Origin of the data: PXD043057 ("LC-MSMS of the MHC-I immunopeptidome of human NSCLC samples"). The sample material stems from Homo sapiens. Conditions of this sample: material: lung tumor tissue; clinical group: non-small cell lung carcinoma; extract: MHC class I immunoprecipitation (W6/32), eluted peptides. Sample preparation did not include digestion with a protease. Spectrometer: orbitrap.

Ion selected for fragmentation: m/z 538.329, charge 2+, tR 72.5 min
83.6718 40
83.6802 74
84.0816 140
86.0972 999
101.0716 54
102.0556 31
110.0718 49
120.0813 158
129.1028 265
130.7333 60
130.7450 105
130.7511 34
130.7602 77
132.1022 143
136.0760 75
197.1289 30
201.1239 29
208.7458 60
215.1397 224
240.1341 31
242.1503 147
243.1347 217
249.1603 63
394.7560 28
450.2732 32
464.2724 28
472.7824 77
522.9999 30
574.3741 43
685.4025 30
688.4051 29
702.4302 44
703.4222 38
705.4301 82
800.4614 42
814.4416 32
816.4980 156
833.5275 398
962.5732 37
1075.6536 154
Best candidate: LEKKFGIQL (confidence 0.99)
Mods: none
Chemical formula: C51H86N12O13
Theoretical neutral mass: 1074.6437 Da
Intensity explained: 72%
Bonds covered: 6 of 8
Protein: Melanoma-associated antigen D1 (MAGED1, Q9Y5V3)
Annotation:
mz,ion
86.0972,imm L/I
833.5275,y7
215.1397,a2
243.1347,b2
120.0813,imm F
816.4980,b7
1075.6536,parent
242.1503,y2-H2O
132.1022,y1
84.0816,imm K-NH3
705.4301,y6
472.7824,b8++
101.0716,imm Q
703.4222,b6
962.5732,y8
102.0556,imm E
685.4025,b6-H2O
688.4051,y6-NH3
464.2724,b8-NH3++